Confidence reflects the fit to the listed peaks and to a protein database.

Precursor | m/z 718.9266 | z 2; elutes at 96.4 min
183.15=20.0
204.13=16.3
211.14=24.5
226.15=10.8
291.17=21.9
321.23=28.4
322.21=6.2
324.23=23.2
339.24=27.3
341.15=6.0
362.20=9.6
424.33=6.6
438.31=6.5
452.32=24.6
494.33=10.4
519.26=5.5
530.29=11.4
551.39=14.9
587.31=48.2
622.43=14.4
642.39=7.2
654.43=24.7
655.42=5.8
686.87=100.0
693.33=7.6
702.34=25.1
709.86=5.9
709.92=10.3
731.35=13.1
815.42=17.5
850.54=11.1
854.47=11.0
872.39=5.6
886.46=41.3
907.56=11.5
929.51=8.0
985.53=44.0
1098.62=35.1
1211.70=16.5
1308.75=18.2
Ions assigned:
* 204.13 = y2
* 291.17 = y3
* 362.20 = y4
* 530.29 = y6
* 587.31 = y7
* 702.34 = y8
* 815.42 = y9
* 886.46 = y10
* 985.53 = y11
* 1098.62 = y12
* 1211.70 = y13
* 1308.75 = y14
* 226.15 = b2
* 339.24 = b3
* 452.32 = b4
* 551.39 = b5
* 622.43 = b6
* 850.54 = b8
* 907.56 = b9
* 321.23 = b3-H2O
* 322.21 = b3-NH3
* 424.33 = a4
* 709.92 = prec-H2O^2
* 183.15 = internal-PI-CO
* 211.14 = internal-PI
* 324.23 = internal-PII
* 341.15 = internal-DGPA
* 494.33 = internal-PIIVA
Peptide: KPIIVAIDGPAASGK
Assignment confidence: near certain, 99%
Also possible: none
Modifications: none | Elemental formula: C65H113N17O19 | Intensity explained: 73% | Bonds covered: 12 of 14 | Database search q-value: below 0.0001 | Measured neutral mass: 1435.839 Da

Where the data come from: Sampled organism(s): Chlorobaculum tepidum TLS. Experimental condition: material: whole cell lysate; time: 20 hours post incubation. Peptides were generated by digestion with trypsin. Fragment ions were generated by HCD.